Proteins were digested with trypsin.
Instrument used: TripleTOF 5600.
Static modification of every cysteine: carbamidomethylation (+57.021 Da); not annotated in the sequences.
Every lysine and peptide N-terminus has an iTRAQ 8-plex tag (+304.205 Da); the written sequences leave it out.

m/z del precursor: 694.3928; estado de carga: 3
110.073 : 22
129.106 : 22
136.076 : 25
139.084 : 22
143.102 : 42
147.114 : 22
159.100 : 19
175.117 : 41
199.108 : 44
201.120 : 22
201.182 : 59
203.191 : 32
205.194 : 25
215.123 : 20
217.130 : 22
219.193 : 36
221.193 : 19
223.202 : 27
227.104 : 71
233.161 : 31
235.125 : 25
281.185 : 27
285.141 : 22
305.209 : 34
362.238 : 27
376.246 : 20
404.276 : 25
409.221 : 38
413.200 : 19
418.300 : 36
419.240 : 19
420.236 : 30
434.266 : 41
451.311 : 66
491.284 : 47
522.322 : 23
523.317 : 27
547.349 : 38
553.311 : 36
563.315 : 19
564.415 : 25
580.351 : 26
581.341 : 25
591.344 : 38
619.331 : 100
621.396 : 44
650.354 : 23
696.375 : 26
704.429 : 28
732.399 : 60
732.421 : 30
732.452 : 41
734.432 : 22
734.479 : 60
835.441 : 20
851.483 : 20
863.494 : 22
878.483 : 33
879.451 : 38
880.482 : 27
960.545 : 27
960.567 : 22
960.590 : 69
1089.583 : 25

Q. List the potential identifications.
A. GEQLFLEPELVIPHR - 99%

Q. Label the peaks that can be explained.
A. 619.331 (b3), 734.479 (y6), 491.284 (b2), 175.117 (y1), 591.344 (a3), 732.421 (b4), 704.429 (a4), 362.238 (b1), 522.322 (y4), 110.073 (imm H), 863.494 (y7), 960.567 (y8), 851.483 (y14-H2O++)